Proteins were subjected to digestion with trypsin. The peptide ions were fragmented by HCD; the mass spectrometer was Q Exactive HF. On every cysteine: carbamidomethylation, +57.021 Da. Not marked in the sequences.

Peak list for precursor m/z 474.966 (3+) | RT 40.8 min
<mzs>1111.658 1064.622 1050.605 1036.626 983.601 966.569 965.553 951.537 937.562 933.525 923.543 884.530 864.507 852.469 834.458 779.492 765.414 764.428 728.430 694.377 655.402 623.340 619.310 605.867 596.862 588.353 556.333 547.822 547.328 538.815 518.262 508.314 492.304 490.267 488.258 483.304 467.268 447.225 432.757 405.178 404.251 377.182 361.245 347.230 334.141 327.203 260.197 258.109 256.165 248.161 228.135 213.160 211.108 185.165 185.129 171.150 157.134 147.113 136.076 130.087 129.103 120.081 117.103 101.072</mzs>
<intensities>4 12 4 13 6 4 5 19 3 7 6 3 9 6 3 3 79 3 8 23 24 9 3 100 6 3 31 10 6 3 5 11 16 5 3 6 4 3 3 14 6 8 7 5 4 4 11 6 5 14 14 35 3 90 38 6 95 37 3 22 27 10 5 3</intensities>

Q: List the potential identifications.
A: LVVQVRPNLGSLK
Posterior probability: 0.99

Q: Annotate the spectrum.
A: 101.072 is immonium Q, 129.103 is y1-H2O, 130.087 is y1-NH3, 147.113 is y1, 185.165 is a2, 213.160 is b2, 228.135 is int. VQ, 260.197 is y2, 327.203 is int. VVQ, 347.230 is y3, 404.251 is y4, 483.304 is int. VQVR, 492.304 is y9^2, 547.328 is y10-H2O^2, 547.822 is y10-NH3^2, 556.333 is y10^2, 596.862 is y11-H2O^2, 605.867 is y11^2, 655.402 is y12^2, 728.430 is y7, 884.530 is y8, 966.569 is y9-NH3, 983.601 is y9, 1111.658 is y10

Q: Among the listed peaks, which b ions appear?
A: b2.

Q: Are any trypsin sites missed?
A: It has none.